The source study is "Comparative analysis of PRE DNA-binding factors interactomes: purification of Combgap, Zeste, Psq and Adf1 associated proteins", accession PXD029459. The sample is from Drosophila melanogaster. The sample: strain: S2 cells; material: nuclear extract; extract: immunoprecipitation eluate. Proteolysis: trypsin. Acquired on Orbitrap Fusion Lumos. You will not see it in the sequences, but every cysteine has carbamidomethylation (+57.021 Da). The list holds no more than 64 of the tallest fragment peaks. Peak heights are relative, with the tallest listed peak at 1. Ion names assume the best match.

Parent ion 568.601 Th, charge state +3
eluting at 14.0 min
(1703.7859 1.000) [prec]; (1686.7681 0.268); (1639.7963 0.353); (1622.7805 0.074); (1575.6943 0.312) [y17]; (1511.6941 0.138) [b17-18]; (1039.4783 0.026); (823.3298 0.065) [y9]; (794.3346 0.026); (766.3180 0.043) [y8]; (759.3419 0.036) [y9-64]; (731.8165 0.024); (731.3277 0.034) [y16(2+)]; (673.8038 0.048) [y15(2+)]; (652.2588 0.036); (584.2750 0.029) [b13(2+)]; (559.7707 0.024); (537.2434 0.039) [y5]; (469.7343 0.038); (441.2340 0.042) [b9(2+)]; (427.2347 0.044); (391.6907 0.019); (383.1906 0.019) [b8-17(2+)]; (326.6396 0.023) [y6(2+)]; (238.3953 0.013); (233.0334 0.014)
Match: KNDRPGGGVGGGN[Deamidated]GGM[Oxidation]TR - very likely, 85%
PTMs: deamidation on N13 and oxidation on M16; Chemical formula: C65H110N26O26S; Share of listed intensity explained: 66%; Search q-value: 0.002; Order not fixed by the main ion series: R4-V9, G14-R18